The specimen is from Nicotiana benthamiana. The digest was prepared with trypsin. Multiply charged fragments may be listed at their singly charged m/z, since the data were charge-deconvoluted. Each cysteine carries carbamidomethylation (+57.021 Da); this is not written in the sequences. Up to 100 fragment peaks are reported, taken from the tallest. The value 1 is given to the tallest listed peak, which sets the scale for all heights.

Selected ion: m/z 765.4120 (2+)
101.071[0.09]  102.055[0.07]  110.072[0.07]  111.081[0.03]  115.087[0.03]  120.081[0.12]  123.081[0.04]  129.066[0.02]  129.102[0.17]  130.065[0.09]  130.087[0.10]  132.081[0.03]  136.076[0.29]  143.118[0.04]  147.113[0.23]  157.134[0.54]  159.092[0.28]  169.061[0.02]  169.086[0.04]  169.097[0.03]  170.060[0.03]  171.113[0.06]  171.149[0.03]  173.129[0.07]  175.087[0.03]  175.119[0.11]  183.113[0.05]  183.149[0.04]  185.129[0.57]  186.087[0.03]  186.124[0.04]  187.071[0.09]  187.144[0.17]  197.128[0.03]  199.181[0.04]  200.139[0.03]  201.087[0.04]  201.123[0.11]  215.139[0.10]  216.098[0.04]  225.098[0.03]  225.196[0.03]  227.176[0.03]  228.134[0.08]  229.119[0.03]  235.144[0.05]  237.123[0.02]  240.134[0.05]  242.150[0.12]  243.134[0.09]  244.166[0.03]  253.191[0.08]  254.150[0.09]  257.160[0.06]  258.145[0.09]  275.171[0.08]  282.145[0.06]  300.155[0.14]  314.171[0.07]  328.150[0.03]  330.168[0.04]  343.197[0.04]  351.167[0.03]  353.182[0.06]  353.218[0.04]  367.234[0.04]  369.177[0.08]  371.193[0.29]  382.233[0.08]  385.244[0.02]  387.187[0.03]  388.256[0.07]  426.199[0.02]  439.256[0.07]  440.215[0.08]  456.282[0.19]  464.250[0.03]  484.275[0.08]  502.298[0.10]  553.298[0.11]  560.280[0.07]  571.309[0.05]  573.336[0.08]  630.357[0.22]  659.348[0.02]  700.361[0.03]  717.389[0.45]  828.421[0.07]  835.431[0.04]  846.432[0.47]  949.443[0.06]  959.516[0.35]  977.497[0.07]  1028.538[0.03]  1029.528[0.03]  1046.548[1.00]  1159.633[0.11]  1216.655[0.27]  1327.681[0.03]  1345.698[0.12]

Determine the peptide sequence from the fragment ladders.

The precursor ion (m/z 765.4120, charge 2+) has a neutral mass of 1528.809 Da.

y series, C-terminal residue first, counted from water plus a proton (19.018):
y1 147.113: +128.095 = K
y2 275.171: +128.058 = Q
y3 388.256: +113.085 = L/I
y4 502.298: +114.042 = N
y5 573.336: +71.038 = A
y6 630.357: +57.021 = G
y7 717.389: +87.032 = S
y8 846.432: +129.043 = E
y9 959.516: +113.084 = L/I
y10 1046.548: +87.032 = S
y11 1159.633: +113.085 = L/I
y12 1216.655: +57.022 = G
y13 1345.698: +129.043 = E
Subtract the last y ion from the whole peptide (MH+): 184.12 = a gap that could be A + L/I

b series (read from the N-terminus; start 1.007, a proton):
b2 185.129: +184.122 = a gap that could be A + L/I
b3 314.171: +129.042 = E
b4 371.193: +57.022 = G
b5 484.275: +113.082 = L/I
b6 571.309: +87.034 = S

What the steps support is [184.122 Da]EGLSLESGANLQK; they leave the rest open. Read L as L or I.

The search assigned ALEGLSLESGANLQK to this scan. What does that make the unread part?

Gap 184.122 -> AL (184.121)
Peptide mass: 1528.810 Da (calculated).

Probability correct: 99%
Fragment assignments:
- y10, 1046.548
- b2, 185.129
- a2, 157.134
- y8, 846.432
- y7, 717.389
- y9, 959.516
- b4, 371.193
- y12, 1216.655
- y1, 147.113
- y6, 630.357
- a5, 456.282
- y1-H2O, 129.102
- int(LEG), 300.155
- int(LQ), 242.150
- y13, 1345.698
- int(LS), 201.123
- y11, 1159.633
- b6-H2O, 553.298
- y4, 502.298
- y1-NH3, 130.087
- int(LE-CO), 215.139
- int(EG), 187.071
- Imm-Q, 101.071
- int(LE), 243.134
- y2-NH3, 258.145
- y5, 573.336
- int(NL), 228.134
- y2, 275.171
- b5, 484.275
- b3, 314.171
- y3, 388.256
- y8-H2O, 828.421
- int(LS-CO), 173.129
- Imm-E, 102.055
- int(LEG-H2O), 282.145
- b4-H2O, 353.182
- y2-H2O, 257.160
- int(GL), 171.113
- int(LS-H2O), 183.113
- b6, 571.309
- a4, 343.197
- int(SLE), 330.168
- int(GL-CO), 143.118
- int(SGA), 216.098
- y10-NH3, 1029.528
- int(AN), 186.087
- y13-H2O, 1327.681
- y7-NH3, 700.361
- int(EGLS), 387.187
- int(NL-CO), 200.139
- int(EG-H2O), 169.061
- int(GA), 129.066